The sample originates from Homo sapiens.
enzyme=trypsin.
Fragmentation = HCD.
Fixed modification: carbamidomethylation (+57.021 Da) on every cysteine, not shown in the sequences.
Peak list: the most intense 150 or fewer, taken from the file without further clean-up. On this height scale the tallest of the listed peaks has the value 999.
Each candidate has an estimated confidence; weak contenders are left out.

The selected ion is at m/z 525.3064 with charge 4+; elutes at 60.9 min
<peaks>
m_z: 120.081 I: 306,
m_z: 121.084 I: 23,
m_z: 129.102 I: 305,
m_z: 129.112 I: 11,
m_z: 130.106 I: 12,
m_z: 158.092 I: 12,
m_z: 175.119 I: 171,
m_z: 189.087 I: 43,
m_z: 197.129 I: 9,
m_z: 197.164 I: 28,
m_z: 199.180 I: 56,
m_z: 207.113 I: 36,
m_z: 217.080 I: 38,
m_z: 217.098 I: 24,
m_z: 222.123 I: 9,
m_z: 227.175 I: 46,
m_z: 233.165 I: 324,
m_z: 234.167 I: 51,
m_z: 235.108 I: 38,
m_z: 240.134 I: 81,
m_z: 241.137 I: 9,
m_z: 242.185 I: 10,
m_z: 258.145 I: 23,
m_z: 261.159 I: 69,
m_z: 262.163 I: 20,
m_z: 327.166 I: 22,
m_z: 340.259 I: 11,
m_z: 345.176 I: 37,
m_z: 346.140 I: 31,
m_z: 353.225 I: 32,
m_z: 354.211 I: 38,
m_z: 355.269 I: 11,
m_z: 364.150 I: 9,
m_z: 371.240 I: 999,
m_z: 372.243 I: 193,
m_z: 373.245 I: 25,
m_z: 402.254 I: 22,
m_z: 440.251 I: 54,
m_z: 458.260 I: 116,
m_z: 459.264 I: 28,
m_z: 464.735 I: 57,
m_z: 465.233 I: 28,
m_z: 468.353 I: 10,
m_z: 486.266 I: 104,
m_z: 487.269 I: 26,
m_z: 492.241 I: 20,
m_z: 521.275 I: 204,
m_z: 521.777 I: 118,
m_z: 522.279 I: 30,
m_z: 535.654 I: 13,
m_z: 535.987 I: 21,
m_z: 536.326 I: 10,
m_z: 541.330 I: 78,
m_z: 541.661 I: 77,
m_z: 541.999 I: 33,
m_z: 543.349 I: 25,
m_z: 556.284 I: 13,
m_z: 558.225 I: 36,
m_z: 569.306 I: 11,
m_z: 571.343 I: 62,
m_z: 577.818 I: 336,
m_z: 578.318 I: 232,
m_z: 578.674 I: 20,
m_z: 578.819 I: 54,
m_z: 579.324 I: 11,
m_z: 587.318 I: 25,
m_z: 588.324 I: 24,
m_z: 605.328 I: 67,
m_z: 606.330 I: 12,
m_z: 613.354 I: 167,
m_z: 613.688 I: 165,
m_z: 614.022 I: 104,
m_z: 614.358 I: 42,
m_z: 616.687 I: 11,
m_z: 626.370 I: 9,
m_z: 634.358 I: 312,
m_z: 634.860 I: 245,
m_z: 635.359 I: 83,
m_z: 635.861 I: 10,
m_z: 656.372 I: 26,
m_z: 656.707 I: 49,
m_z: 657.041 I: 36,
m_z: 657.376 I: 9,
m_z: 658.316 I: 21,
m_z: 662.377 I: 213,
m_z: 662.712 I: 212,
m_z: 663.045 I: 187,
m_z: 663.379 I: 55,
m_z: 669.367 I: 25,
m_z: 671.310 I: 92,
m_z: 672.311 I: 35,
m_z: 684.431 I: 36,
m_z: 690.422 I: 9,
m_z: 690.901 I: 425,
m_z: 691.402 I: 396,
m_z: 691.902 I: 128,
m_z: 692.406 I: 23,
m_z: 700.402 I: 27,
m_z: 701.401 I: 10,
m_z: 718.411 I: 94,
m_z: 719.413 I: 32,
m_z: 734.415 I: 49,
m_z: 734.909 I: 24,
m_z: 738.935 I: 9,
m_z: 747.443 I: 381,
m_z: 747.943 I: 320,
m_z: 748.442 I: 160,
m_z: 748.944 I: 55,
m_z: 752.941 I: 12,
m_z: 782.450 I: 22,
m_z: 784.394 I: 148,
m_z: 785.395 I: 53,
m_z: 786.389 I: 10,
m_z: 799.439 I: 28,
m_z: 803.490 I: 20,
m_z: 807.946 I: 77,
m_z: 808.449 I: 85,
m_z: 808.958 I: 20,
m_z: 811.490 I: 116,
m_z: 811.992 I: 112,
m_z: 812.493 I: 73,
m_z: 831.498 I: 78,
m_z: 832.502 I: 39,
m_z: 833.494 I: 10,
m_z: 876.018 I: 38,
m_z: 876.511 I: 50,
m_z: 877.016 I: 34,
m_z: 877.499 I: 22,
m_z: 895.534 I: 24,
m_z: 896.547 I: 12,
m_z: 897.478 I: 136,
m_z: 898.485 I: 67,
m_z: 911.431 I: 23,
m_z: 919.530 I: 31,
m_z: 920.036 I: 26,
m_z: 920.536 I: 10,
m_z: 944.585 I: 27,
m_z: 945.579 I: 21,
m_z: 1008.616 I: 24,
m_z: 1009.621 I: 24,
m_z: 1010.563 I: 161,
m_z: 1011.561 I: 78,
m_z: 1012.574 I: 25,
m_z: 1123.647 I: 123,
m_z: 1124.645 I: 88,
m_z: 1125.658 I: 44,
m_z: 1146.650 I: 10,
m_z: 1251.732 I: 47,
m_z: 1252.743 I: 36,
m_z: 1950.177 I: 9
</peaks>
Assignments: {"120.081": "imm(F)", "121.084": "imm(F) 13C", "129.112": "imm(R)", "158.092": "y1-NH3", "175.119": "y1", "189.087": "int. SE-CO", "197.129": "int. PV", "199.180": "int. LL-CO", "207.113": "int. FS-CO", "217.080": "int. SE", "217.098": "int. FS-H2O", "227.175": "int. LL", "233.165": "a2", "234.167": "a2 13C", "235.108": "int. FS", "240.134": "int. EK-H2O", "241.137": "int. EK-H2O 13C", "242.185": "int. KL", "258.145": "int. EK", "261.159": "b2", "262.163": "b2 13C", "327.166": "int. SEK-H2O", "340.259": "int. LLL", "345.176": "int. SEK", "346.140": "int. FSE-H2O", "354.211": "y3-NH3", "355.269": "int. KLL", "364.150": "int. FSE", "371.240": "y3", "372.243": "y3 13C", "373.245": "y3 13C2", "458.260": "int. SEKL", "459.264": "int. SEKL 13C", "464.735": "y8++", "465.233": "y8++ 13C", "468.353": "int. KLLL", "486.266": "y4", "487.269": "y4 13C", "492.241": "int. FSEK", "521.275": "y9++", "521.777": "y9++ 13C", "522.279": "y9++ 13C2", "541.330": "y14+++", "541.661": "y14+++ 13C", "541.999": "y14+++ 13C2", "569.306": "y10-NH3++", "577.818": "y10++", "578.318": "y10++ 13C", "578.819": "y10++ 13C2", "579.324": "y10++ 13C3", "587.318": "b5-H2O", "605.328": "b5", "606.330": "b5 13C", "613.354": "y16+++", "613.688": "y16+++ 13C", "614.022": "y16+++ 13C2", "614.358": "y16+++ 13C3", "634.358": "y11++", "634.860": "y11++ 13C", "635.359": "y11++ 13C2", "635.861": "y11++ 13C3", "658.316": "y6", "662.377": "y17+++", "662.712": "y17+++ 13C", "663.045": "y17+++ 13C2", "663.379": "y17+++ 13C3", "690.422": "a6", "690.901": "y12++", "691.402": "y12++ 13C", "691.902": "y12++ 13C2", "692.406": "y12++ 13C3", "700.402": "b6-H2O", "701.401": "b6-H2O 13C", "718.411": "b6", "719.413": "b6 13C", "738.935": "y13-NH3++", "747.443": "y13++", "747.943": "y13++ 13C", "748.442": "y13++ 13C2", "748.944": "y13++ 13C3", "811.490": "y14++", "811.992": "y14++ 13C", "812.493": "y14++ 13C2", "831.498": "b7", "832.502": "b7 13C", "876.018": "y15++", "911.431": "y8-NH3", "919.530": "y16++", "920.036": "y16++ 13C", "920.536": "y16++ 13C2", "944.585": "b8"}
Candidate sequences:
1) IFSEKLLLLLNRGDDPVR (0.99)
PTMs: none; Explained intensity: 77%; From protein: NCK-interacting protein with SH3 domain (NCKIPSD, Q9NZQ3); Location: 585-602; Protein's organism: Homo sapiens; Measured neutral mass: 2097.196 Da; Residues the ladder does not order: N11-R12, G13-D14, P16-V17